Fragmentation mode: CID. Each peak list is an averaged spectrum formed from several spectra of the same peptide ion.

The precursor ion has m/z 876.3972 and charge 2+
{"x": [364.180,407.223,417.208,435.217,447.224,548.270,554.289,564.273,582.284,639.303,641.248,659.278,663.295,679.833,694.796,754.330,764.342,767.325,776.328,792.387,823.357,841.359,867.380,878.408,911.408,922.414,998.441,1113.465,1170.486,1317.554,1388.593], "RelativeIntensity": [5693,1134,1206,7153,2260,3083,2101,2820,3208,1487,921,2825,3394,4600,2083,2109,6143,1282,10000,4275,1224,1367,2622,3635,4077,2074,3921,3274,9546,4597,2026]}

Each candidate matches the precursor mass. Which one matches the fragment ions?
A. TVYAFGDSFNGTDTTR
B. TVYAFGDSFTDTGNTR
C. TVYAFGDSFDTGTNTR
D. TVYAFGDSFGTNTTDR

Candidate B. Tally of matched b and y ions: 16 for A, 19 for B, 17 for C and 16 for D.

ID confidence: 0.99
Identified fragments: 447.224 is y4, 548.270 is y5, 663.295 is y6, 764.342 is y7, 911.408 is y8, 998.441 is y9, 1113.465 is y10, 1170.486 is y11, 1317.554 is y12, 659.278 is y12²⁺, 1388.593 is y13, 694.796 is y13²⁺, 776.328 is y14²⁺, 364.180 is b3, 435.217 is b4, 582.284 is b5, 639.303 is b6, 754.330 is b7, 841.359 is b8, 767.325 is y14-H2O²⁺, 417.208 is b4-H2O, 564.273 is b5-H2O, 823.357 is b8-H2O, 407.223 is a4, 554.289 is a5, 867.380 is precursor-H2O²⁺